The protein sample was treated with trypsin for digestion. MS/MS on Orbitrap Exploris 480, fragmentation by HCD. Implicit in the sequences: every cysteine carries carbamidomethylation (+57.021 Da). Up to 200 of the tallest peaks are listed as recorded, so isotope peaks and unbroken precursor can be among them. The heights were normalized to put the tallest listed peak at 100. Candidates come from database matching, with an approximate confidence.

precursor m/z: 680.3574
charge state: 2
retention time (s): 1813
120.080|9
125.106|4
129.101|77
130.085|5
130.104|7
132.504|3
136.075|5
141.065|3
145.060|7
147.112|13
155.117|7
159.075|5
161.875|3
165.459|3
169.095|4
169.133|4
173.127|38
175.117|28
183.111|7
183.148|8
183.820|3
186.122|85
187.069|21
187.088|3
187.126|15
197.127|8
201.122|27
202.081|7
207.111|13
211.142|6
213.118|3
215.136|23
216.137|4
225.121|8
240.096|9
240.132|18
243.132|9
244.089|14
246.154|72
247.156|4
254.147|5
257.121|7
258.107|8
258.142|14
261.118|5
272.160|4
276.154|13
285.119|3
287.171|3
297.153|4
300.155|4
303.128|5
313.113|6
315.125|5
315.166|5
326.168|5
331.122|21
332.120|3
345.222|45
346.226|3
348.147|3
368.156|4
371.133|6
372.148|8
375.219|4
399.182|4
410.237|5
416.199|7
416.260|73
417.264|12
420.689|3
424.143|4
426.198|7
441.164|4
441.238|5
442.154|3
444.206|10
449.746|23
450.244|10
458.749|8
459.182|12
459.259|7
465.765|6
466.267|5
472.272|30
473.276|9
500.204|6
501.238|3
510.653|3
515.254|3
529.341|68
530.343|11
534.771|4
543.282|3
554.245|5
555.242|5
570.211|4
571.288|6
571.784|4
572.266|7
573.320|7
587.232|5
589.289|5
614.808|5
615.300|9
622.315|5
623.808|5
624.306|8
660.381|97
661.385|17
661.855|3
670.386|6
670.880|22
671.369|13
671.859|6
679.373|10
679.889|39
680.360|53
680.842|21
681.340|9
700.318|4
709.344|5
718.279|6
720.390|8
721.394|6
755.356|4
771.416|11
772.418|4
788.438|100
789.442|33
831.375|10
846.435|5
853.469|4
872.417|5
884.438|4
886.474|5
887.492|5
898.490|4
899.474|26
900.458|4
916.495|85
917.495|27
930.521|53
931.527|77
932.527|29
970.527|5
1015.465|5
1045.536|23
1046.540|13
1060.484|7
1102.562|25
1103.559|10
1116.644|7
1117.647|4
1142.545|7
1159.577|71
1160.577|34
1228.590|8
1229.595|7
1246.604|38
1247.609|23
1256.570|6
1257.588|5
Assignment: LSGGEQQMLAVAR 80% or LSGGEQQMLAIGR 15%
The fragments do not clearly separate these candidates.
Marked peaks (top candidate):
145.06,internal SG
159.08,internal GE-28
173.13,a2
175.12,y1
183.11,b2-18
187.07,internal GE
201.12,b2
202.08,internal SGG
240.10,internal EQ-18
240.13,b3-18
244.09,internal GGE
246.15,y2
247.16,y2 13C
257.12,internal QQ
258.11,internal EQ
258.14,b3
287.17,a4
297.15,b4-18
315.13,internal GEQ
315.17,b4
331.12,internal SGGE
345.22,y3
346.23,y3 13C
372.15,internal GGEQ
416.26,y4
417.26,y4 13C
426.20,b5-18
444.21,b5
458.75,y8^2+
529.34,y5
530.34,y5 13C
571.29,y11-18^2+
572.27,b6
614.81,y12-18^2+
615.30,y12-17^2+
623.81,y12^2+
660.38,y6
661.39,y6 13C
700.32,b7
771.42,y7-17
772.42,y7-17 13C
788.44,y7
789.44,y7 13C
899.47,y8-17
916.50,y8
917.50,y8 13C
1045.54,y9
1046.54,y9 13C
1102.56,y10
1103.56,y10 13C
1142.55,y11-17
1159.58,y11
1160.58,y11 13C
1228.59,y12-18
1229.60,y12-18 13C
1246.60,y12
1247.61,y12 13C